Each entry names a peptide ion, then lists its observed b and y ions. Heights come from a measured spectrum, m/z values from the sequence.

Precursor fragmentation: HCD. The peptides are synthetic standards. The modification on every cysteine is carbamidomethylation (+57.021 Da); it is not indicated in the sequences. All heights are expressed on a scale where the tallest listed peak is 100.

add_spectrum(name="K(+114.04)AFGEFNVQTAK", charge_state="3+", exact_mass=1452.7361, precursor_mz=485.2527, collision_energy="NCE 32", mzs=np.array([147.113, 218.150, 273.666, 314.182, 319.198, 324.161, 330.687, 404.222, 447.256, 461.251, 497.254, 504.251, 518.272, 546.325, 647.315, 654.323, 660.367, 794.383, 807.436, 908.426, 936.479, 993.500, 1007.495]), intensities=np.array([26, 20, 2, 34, 52, 2, 1, 9, 62, 37, 2, 2, 27, 69, 100, 2, 75, 26, 18, 18, 2, 5, 2]), ion=["y1", "y2", "y5²⁺", "b2", "y3", "b5²⁺", "y6²⁺", "y7²⁺", "y4", "b3", "y9²⁺", "b8²⁺", "b4", "y5", "b5", "b11²⁺", "y6", "b6", "y7", "b7", "y8", "y9", "b8"])

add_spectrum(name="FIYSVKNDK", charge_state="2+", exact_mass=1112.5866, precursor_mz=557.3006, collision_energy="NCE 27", mzs=np.array([147.113, 261.160, 376.183, 424.223, 427.224, 483.766, 504.278, 511.255, 603.346, 690.378, 853.441, 966.525, 967.488]), intensities=np.array([4, 30, 5, 4, 37, 11, 7, 2, 6, 26, 100, 5, 6]), ion=["y1", "b2", "y3", "b3", "y7²⁺", "y8²⁺", "y4", "b4", "y5", "y6", "y7", "y8", "b8"])

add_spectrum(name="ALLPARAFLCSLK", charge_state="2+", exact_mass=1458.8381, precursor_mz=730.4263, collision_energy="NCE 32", mzs=np.array([147.113, 185.128, 260.197, 298.213, 347.229, 507.260, 581.824, 620.344, 622.404, 638.366, 694.908, 838.449, 840.509, 953.593, 1065.587, 1113.624, 1162.640, 1200.656, 1275.724, 1313.740]), intensities=np.array([37, 52, 20, 17, 18, 17, 55, 7, 7, 27, 5, 5, 11, 27, 5, 12, 100, 39, 11, 24]), ion=["y1", "b2", "y2", "b3", "y3", "y4", "y10²⁺", "y5", "b6", "y11²⁺", "y12²⁺", "y7", "b8", "b9", "y9", "b10", "y10", "b11", "y11", "b12"])

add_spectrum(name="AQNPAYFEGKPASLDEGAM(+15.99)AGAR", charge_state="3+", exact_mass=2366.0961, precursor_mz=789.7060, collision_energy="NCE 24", mzs=np.array([175.119, 200.103, 303.178, 314.146, 374.215, 411.199, 447.193, 482.236, 521.250, 592.287, 631.296, 645.299, 649.309, 695.343, 723.854, 778.351, 788.375, 792.367, 795.383, 861.909, 893.378, 921.410, 943.441, 978.960, 1006.462, 1027.486, 1084.507, 1093.494, 1106.526, 1261.584, 1446.701]), intensities=np.array([1, 64, 2, 36, 2, 2, 1, 5, 2, 2, 12, 8, 9, 2, 12, 12, 14, 3, 2, 36, 8, 2, 27, 9, 2, 100, 50, 3, 1, 14, 1]), ion=["y1", "b2", "y3", "b3", "y4", "b4", "y9²⁺", "b5", "y5", "y6", "y13²⁺", "b6", "y7", "y14²⁺", "y15²⁺", "y8", "y16²⁺", "b7", "b15²⁺", "y17²⁺", "y9", "b8", "y18²⁺", "y19²⁺", "y10", "y20²⁺", "y21²⁺", "y11", "b10", "y13", "y15"])

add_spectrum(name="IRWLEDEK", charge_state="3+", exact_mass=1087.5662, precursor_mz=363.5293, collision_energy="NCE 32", mzs=np.array([147.113, 228.640, 270.192, 276.155, 391.182, 456.272, 488.248, 520.225, 569.356, 633.309]), intensities=np.array([67, 7, 100, 76, 41, 62, 16, 48, 36, 8]), ion=["y1", "b3²⁺", "b2", "y2", "y3", "b3", "y7²⁺", "y4", "b4", "y5"])